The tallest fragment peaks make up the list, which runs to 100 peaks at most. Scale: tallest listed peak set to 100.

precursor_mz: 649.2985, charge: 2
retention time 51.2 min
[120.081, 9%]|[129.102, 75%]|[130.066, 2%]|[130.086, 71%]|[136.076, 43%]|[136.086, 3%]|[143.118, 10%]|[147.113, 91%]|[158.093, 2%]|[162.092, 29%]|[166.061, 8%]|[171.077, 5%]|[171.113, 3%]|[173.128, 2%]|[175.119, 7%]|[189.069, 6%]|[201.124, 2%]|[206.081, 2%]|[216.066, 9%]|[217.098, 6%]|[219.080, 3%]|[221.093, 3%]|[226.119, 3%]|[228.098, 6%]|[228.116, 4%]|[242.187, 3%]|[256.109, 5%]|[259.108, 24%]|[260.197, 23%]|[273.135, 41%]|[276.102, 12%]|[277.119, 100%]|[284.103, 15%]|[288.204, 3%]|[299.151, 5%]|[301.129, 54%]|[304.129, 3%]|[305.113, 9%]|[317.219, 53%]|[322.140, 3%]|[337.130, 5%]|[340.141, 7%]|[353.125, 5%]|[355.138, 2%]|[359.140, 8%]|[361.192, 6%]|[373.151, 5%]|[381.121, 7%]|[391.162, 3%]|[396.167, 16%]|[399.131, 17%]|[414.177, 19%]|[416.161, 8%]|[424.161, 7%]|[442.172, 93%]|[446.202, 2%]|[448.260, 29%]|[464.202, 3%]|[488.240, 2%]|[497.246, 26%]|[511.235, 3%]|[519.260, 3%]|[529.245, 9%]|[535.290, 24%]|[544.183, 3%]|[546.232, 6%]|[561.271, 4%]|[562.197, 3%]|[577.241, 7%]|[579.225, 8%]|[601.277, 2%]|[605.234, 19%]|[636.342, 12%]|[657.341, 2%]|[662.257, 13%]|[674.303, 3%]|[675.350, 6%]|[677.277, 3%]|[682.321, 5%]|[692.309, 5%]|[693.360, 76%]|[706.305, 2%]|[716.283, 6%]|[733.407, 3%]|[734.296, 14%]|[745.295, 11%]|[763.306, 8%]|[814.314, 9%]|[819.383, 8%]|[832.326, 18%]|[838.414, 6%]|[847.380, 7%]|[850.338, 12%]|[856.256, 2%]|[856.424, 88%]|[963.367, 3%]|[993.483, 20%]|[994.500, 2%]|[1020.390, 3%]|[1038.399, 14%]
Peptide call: [+26.0157]-DYHYGTSMGLK, 0.90
Calculated mass: 1296.5809 Da; Precursor error: +1.2 ppm; Matched intensity: 76%; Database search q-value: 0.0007; Protein match: Flagellar filament outer layer protein FlaA, putative (TDE_1409, Q73MU8); Protein positions: 191-201; Protein's organism: Treponema denticola; Stretches of unproven order: D1-Y2
Fragment ions:
| m/z | ion |
|---|---|
| 129.102 | y1-H2O |
| 130.086 | y1-NH3 |
| 136.076 | imm(Y) |
| 143.118 | int(GL-CO) |
| 147.113 | y1 |
| 171.113 | int(GL) |
| 189.069 | int(MG) |
| 219.080 | int(SM) |
| 221.093 | int(YG) |
| 242.187 | y2-H2O |
| 260.197 | y2 |
| 273.135 | int(YH-CO) |
| 276.102 | int(SMG) |
| 277.119 | a2 |
| 301.129 | int(YH) |
| 304.129 | int(YGT-H2O) |
| 305.113 | b2 |
| 317.219 | y3 |
| 322.140 | int(YGT) |
| 373.151 | b6-H2O++ |
| 414.177 | a3 |
| 424.161 | b3-H2O |
| 442.172 | b3 |
| 448.260 | y4 |
| 488.240 | y9-H2O++ |
| 497.246 | y9++ |
| 535.290 | y5 |
| 577.241 | a4 |
| 605.234 | b4 |
| 636.342 | y6 |
| 662.257 | b5 |
| 675.350 | y7-H2O |
| 693.360 | y7 |
| 745.295 | b6-H2O |
| 763.306 | b6 |
| 832.326 | b7-H2O |
| 838.414 | y8-H2O |
| 850.338 | b7 |
| 856.424 | y8 |
| 963.367 | b8-H2O |
| 993.483 | y9 |
| 1020.390 | b9-H2O |
| 1038.399 | b9 |

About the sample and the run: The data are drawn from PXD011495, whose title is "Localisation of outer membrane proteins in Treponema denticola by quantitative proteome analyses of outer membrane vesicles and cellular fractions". Organism: Treponema denticola ATCC 35405. Sample details: strain: ATCC 35405. The protein sample was treated with trypsin for digestion. The instrument was Q Exactive, and the fragmentation method was HCD.